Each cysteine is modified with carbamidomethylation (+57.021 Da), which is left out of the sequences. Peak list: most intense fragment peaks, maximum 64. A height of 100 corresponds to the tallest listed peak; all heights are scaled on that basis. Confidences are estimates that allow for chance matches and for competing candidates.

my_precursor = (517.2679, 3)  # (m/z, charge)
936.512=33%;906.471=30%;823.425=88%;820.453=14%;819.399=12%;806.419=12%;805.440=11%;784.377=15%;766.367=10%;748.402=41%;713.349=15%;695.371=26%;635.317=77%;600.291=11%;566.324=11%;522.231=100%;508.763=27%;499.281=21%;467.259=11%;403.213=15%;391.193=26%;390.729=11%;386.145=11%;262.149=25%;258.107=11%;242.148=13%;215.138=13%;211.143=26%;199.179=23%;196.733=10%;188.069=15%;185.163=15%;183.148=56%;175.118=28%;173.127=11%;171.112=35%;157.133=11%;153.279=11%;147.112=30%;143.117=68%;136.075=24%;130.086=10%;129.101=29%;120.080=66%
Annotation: 143.12 [a2], 171.11 [b2], 175.12 [y1], 262.15 [y2], 391.19 [y3], 522.23 [y4], 635.32 [y5], 713.35 [b8-H2O], 748.40 [y6], 784.38 [b9-H2O], 906.47 [y8]
Peptide candidates:
1. AVESTGVSALLMESR [99%]
Chemical formula: C64H112N18O24S
Precursor error: +0.1 ppm
Intensity explained: 40%
Protein: Beta-catenin-like protein hmp-2 (hmp-2, O44326)
Organism: Caenorhabditis elegans

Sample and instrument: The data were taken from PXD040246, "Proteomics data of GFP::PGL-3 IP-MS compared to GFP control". Source organism: Caenorhabditis elegans. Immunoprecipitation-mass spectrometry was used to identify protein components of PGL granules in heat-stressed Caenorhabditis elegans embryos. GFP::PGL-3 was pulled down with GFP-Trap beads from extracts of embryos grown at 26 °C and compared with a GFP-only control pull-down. Sample conditions: material: embryos; treatment: heat stress (26 °C); extract: GFP-Trap immunoprecipitation. Cleavage enzyme: trypsin. Data were collected with HCD fragmentation on Orbitrap Exploris 480.